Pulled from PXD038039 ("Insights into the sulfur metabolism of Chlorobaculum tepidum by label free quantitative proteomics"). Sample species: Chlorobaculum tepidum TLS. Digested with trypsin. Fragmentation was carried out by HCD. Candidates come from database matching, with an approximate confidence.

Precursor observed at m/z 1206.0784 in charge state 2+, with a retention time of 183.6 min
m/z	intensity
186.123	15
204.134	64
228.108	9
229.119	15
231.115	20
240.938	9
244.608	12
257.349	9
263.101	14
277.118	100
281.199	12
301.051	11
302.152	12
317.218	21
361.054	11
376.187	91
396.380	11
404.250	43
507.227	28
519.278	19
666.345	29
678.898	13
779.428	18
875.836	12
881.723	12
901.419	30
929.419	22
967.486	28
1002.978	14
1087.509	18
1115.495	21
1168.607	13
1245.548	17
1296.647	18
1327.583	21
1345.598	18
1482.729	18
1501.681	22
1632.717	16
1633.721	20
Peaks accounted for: 277.118 [b2]; 376.187 [b3]; 204.134 [y2]; 404.250 [y4]; 901.419 [a8]; 666.345 [y6]; 967.486 [y9]; 507.227 [b4]; 929.419 [b8]; 1501.681 [b13]; 317.218 [y3]; 1115.495 [b9]; 1327.583 [b11-H2O]; 231.115 [internal VM]; 1633.721 [b14+i]; 519.278 [y5]; 1345.598 [b11]; 1296.647 [y12]; 1482.729 [y13]; 1087.509 [a9]; 779.428 [y7]; 1632.717 [b14]; 186.123 [y2-H2O]; 229.119 [internal EV]; 263.101 [internal FD]; 302.152 [internal GML]
Proposed sequence: FEVMVEGHWETVGMLFDSLGK, 99%
Mods: none
Precursor mass error: +3.5 ppm
Intensity explained: 82%
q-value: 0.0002
Protein match: Bacteriochlorophyll c-binding protein (csmA, P0A314)
Species: Chlorobaculum tepidum
Residues whose order the peaks leave open: F1-E2, V5-H8, E10-T11, G20-K21